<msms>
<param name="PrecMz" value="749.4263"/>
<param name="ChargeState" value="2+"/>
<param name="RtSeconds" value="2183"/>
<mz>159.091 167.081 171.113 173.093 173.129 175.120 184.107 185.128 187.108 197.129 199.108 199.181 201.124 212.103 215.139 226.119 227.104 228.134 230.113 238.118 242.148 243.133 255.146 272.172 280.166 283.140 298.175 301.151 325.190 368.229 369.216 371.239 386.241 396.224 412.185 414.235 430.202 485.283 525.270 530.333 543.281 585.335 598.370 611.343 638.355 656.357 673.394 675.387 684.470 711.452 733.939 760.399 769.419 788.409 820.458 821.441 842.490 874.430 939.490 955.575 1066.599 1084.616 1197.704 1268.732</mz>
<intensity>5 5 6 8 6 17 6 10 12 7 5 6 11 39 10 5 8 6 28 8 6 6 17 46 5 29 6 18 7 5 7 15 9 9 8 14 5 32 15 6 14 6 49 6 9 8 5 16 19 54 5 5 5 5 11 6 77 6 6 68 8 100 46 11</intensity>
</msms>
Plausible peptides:
1. GATALELMLINVPR | 0.99
Molecular formula: C66H116N18O19S
Calculated monoisotopic mass: 1496.8385 Da
Intensity explained: 76%
Backbone bonds with an ion: 11 of 13
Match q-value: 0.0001
Stretches of unproven order: G1-T3
Matched peaks: internal AT = 173.093 | y1 = 175.120 | internal AL = 185.128 | internal VP = 197.129 | b3-18 = 212.103 | internal LE-28 = 215.139 | internal IN = 228.134 | b3 = 230.113 | internal LE = 243.133 | y2-17 = 255.146 | y2 = 272.172 | b4-18 = 283.140 | b4 = 301.151 | y3 = 371.239 | a5 = 386.241 | b5-18 = 396.224 | b5 = 414.235 | y4 = 485.283 | b6-18 = 525.270 | b6 = 543.281 | y5 = 598.370 | b7-18 = 638.355 | b7 = 656.357 | y6 = 711.452 | y7 = 842.490 | y8 = 955.575 | y9-18 = 1066.599 | y9 = 1084.616 | y10 = 1197.704 | y11 = 1268.732

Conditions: Protein digestion was performed with trypsin. Fragment spectra were generated by HCD and measured on Orbitrap Exploris 240.